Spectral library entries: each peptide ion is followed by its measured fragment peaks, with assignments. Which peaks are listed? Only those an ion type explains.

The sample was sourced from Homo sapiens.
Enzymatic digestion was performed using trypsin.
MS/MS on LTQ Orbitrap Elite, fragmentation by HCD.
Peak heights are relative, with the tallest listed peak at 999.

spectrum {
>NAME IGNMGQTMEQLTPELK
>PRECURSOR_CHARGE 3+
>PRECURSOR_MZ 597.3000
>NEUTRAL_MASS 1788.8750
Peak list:
- mz = 129.102, abundance = 141, ion = y1-H2O
- mz = 130.086, abundance = 83, ion = y1-NH3
- mz = 147.112, abundance = 161, ion = y1
- mz = 171.112, abundance = 90, ion = b2
- mz = 172.071, abundance = 43, ion = int. GN
- mz = 186.087, abundance = 51, ion = int. GQ
- mz = 199.107, abundance = 67, ion = int. TP
- mz = 205.100, abundance = 80, ion = int. TM-CO
- mz = 215.138, abundance = 47, ion = int. LT
- mz = 227.102, abundance = 215, ion = int. PE
- mz = 233.094, abundance = 54, ion = int. TM
- mz = 240.098, abundance = 103, ion = int. EQ-H2O
- mz = 243.650, abundance = 81, ion = y4++
- mz = 258.107, abundance = 102, ion = int. EQ
- mz = 260.197, abundance = 338, ion = y2
- mz = 261.089, abundance = 60, ion = int. ME
- mz = 285.157, abundance = 210, ion = b3
- mz = 303.111, abundance = 49, ion = int. GNM
- mz = 317.127, abundance = 53, ion = int. MGQ
- mz = 328.152, abundance = 89, ion = int. TPE
- mz = 371.231, abundance = 49, ion = y3-H2O
- mz = 389.240, abundance = 53, ion = y3
- mz = 405.736, abundance = 60, ion = y7-H2O++
- mz = 473.214, abundance = 56, ion = b5
- mz = 486.292, abundance = 999, ion = y4
- mz = 584.250, abundance = 81, ion = b6-NH3
- mz = 587.338, abundance = 542, ion = y5
- mz = 601.269, abundance = 97, ion = b6
- mz = 682.409, abundance = 72, ion = y6-H2O
- mz = 684.305, abundance = 112, ion = b7-H2O
- mz = 685.300, abundance = 154, ion = b7-NH3
- mz = 700.418, abundance = 265, ion = y6
- mz = 702.319, abundance = 150, ion = b7
- mz = 811.453, abundance = 139, ion = y7-NH3
- mz = 816.344, abundance = 86, ion = b8-NH3
- mz = 828.475, abundance = 131, ion = y7
- mz = 939.518, abundance = 115, ion = y8-H2O
- mz = 957.520, abundance = 289, ion = y8
}
P(correct): 0.99